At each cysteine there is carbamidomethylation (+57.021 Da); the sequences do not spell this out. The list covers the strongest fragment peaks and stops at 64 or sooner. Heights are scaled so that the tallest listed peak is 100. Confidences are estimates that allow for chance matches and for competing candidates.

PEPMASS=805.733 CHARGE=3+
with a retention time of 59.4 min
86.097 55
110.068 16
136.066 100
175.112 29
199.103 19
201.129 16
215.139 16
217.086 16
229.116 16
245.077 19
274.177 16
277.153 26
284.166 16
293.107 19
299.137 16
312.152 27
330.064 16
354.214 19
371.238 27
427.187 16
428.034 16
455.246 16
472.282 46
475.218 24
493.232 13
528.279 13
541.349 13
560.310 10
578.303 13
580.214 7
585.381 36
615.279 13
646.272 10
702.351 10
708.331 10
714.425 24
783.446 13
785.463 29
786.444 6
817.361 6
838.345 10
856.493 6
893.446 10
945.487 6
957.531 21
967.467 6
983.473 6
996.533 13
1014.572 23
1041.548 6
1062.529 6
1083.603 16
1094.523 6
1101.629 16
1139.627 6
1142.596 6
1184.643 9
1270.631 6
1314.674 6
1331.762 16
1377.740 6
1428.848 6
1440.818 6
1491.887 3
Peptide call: ESLYLADEVFM[+15.9949]SGTAAEITPVR, confident, 99%
PTMs: oxidation on M11
Elemental formula: C106H167N25O37S
Intensity explained: 54%
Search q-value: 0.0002
Neutral mass: 2414.177 Da
Order taken from the database: E1-S2, L3-Y4, L5-M11
Annotated peaks:
86.097 55 "imm L/I"
110.068 16 "unknown"
136.066 100 "unknown"
175.112 29 "y1"
199.103 19 "unknown"
201.129 16 "unknown"
215.139 16 "int(IT)"
217.086 16 "b2"
229.116 16 "int(EV)"
245.077 19 "int(DE)"
274.177 16 "y2"
277.153 26 "int(LY)"
284.166 16 "unknown"
293.107 19 "unknown"
299.137 16 "unknown"
312.152 27 "b3-18"
330.064 16 "unknown"
354.214 19 "y3-17"
371.238 27 "y3"
427.187 16 "unknown"
428.034 16 "unknown"
455.246 16 "y4-17"
472.282 46 "y4"
475.218 24 "b4-18"
493.232 13 "b4"
528.279 13 "unknown"
541.349 13 "unknown"
560.310 10 "unknown"
578.303 13 "unknown"
580.214 7 "unknown"
585.381 36 "y5"
615.279 13 "unknown"
646.272 10 "unknown"
702.351 10 "unknown"
708.331 10 "unknown"
714.425 24 "y6"
783.446 13 "unknown"
785.463 29 "y7"
786.444 6 "unknown"
817.361 6 "unknown"
838.345 10 "unknown"
856.493 6 "y8"
893.446 10 "unknown"
945.487 6 "unknown"
957.531 21 "y9"
967.467 6 "unknown"
983.473 6 "unknown"
996.533 13 "y10-18"
1014.572 23 "y10"
1041.548 6 "unknown"
1062.529 6 "unknown"
1083.603 16 "y11-18"
1094.523 6 "unknown"
1101.629 16 "y11"
1139.627 6 "unknown"
1142.596 6 "unknown"
1184.643 9 "y12-64"
1270.631 6 "unknown"
1314.674 6 "unknown"
1331.762 16 "unknown"
1377.740 6 "y13-18"
1428.848 6 "unknown"
1440.818 6 "unknown"
1491.887 3 "unknown"

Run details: The digestion used trypsin.